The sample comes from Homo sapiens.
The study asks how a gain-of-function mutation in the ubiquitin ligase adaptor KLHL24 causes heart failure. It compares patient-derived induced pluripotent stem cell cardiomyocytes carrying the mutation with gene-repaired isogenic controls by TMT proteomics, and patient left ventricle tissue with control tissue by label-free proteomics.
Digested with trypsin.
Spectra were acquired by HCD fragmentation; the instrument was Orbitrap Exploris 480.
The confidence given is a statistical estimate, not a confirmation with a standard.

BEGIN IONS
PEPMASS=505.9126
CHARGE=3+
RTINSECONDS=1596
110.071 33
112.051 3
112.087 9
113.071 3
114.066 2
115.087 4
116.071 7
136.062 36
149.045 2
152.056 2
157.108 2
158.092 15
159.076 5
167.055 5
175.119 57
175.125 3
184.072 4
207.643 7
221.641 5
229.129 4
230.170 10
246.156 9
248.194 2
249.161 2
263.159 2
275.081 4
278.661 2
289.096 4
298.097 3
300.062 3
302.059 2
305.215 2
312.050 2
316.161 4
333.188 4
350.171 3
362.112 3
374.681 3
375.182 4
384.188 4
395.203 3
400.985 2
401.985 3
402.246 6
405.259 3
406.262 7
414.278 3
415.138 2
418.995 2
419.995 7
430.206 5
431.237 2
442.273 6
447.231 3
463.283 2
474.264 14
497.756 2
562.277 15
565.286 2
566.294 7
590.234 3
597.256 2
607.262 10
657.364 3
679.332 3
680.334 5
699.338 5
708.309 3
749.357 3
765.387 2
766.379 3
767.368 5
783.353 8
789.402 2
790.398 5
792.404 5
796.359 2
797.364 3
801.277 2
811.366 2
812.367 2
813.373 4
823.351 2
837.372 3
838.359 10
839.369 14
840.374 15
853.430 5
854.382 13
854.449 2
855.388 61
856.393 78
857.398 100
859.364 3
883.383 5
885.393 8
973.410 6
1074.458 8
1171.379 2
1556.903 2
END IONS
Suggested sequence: (tmtpro)-HTGGC(cam)HC(cam)GAVR
Reliability: 95%
Theoretical neutral mass: 1514.7155 Da
Error: +0.3 ppm
Matched intensity: 24%
Neutral mass: 1514.716 Da
Ion assignments: 110.071 imm H, 112.087 imm R-NH3, 157.108 y(1)-H2O, 158.092 y(1)-NH3, 175.119 y(1), 221.641 b(1)++, 263.159 b(2)-H2O++, 275.081 int GGC(cam), 289.096 int C(cam)GA, 305.215 tag ion, 350.171 y(6)++, 402.246 y(4), 414.278 a(1), 442.273 b(1), 562.277 y(5), 657.364 b(4), 699.338 y(6), 859.364 y(7), 973.410 y(9), 1074.458 y(10)